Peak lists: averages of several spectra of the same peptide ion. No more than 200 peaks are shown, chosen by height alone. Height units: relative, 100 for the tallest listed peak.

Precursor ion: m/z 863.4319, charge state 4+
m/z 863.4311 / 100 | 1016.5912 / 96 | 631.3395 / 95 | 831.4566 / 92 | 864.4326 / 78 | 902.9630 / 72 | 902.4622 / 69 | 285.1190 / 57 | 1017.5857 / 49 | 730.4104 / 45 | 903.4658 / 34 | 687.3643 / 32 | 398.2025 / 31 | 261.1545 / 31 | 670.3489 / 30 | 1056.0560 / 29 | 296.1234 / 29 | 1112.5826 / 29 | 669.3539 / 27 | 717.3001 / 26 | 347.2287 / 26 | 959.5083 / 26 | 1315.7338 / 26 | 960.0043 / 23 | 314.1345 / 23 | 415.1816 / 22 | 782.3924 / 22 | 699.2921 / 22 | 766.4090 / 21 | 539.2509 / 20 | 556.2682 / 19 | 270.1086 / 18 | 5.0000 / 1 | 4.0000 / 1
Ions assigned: 863.4311 prec^4 | 1016.5912 y9 | 902.9630 y17^2 iso1 | 902.4622 y17^2 | 285.1190 b3-H2O | 1017.5857 y9 iso1 | 903.4658 y17^2 iso2 | 687.3643 b7 | 398.2025 b4-H2O | 296.1234 internal PSE-H2O | 669.3539 b7-H2O | 347.2287 y3 | 1315.7338 y12 | 314.1345 internal PSE | 415.1816 internal PSET | 766.4090 y14^2 | 556.2682 b6-H2O
Candidate: NSTLSALMPSETSSQISNATN[Deamidated]GIEPPRGYVSIK
Certainty: 60%
Not ruled out: none

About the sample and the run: Species sampled: Escherichia coli. MS/MS fragmentation: HCD.